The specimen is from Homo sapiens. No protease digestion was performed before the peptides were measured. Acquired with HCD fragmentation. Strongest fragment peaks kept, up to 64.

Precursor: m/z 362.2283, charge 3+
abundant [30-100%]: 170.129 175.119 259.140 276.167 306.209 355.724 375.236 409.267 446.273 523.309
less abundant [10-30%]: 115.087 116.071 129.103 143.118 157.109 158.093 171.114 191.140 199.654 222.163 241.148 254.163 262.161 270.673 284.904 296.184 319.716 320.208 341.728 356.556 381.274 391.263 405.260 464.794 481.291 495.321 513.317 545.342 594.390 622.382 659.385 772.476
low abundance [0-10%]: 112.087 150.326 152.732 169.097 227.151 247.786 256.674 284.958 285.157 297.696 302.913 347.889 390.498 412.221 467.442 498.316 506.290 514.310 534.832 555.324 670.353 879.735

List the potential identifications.
RRINVAVTR - 99%

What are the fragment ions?
175.119 is y1 | 276.167 is y2 | 375.236 is y3 | 446.273 is y4 | 545.342 is y5 | 659.385 is y6 | 772.476 is y7 | 464.794 is y8^2 | 157.109 is b2^2 | 270.673 is b4^2 | 320.208 is b5^2 | 355.724 is b6^2 | 405.260 is b7^2 | 158.093 is y1-17 | 259.140 is y2-17 | 296.184 is b2-17 | 409.267 is b3-17 | 523.309 is b4-17 | 262.161 is b4-17^2 | 622.382 is b5-17 | 356.556 is p-17^3 | 143.118 is VA-28 internal | 171.114 is VA internal | 285.157 is NVA internal | 112.087 is R-17 immonium

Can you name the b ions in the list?
b2, b4, b5, b6 and b7.

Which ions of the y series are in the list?
y1, y2, y3, y4, y5, y6, y7 and y8.